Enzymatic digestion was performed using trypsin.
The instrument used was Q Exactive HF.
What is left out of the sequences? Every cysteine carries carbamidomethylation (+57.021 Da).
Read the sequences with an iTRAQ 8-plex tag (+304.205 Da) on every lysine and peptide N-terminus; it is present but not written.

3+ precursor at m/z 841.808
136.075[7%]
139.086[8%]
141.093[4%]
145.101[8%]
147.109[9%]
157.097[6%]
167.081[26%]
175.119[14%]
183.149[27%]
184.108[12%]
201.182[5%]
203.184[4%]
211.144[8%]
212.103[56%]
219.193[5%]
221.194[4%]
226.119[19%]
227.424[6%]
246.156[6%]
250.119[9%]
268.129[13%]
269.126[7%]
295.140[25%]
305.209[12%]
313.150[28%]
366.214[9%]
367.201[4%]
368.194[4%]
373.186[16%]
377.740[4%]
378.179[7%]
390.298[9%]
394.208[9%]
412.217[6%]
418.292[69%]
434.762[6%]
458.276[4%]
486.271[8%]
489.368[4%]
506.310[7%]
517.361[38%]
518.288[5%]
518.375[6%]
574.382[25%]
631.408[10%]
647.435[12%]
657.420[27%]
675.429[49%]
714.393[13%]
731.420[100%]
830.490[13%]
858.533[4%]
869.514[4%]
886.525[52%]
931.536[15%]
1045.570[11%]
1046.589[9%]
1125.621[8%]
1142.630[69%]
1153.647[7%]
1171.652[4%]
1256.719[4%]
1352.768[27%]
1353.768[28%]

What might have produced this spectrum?
LVGTPNPSTPLPNTVPQFIAR [99%]

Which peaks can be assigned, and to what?
y6	731.420
b1	418.292
y10	1142.630
int PN	212.103
b6	886.525
b4	675.429
b2	517.361
int TPN	313.150
y12+i	1353.768
b4-H2O	657.420
int PL-CO	183.149
y12	1352.768
b3	574.382
int TPN-H2O	295.140
int PQ	226.119
int PQF	373.186
y8	931.536
y1	175.119
y6-NH3	714.393
y7	830.490
int PN-CO	184.108
a4	647.435
y9	1045.570
a1	390.298
y6²⁺	366.214
int PL	211.144
int PQFI	486.271
y10-NH3	1125.621
b9-H2O	1153.647
y4	506.310
y2	246.156
int VG	157.097
int PNTV	412.217
a6	858.533
a2	489.368
b6-NH3	869.514
b9	1171.652

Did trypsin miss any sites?
Missed cleavages: none.

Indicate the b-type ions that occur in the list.
b1, b2, b3, b4, b6 and b9.

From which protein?
RRM domain-containing protein (A0A8C2R141), residues 480 to 500 (other genes whose proteins hold it: 9).

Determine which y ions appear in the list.
y1, y2, y4, y6, y7, y8, y9, y10 and y12.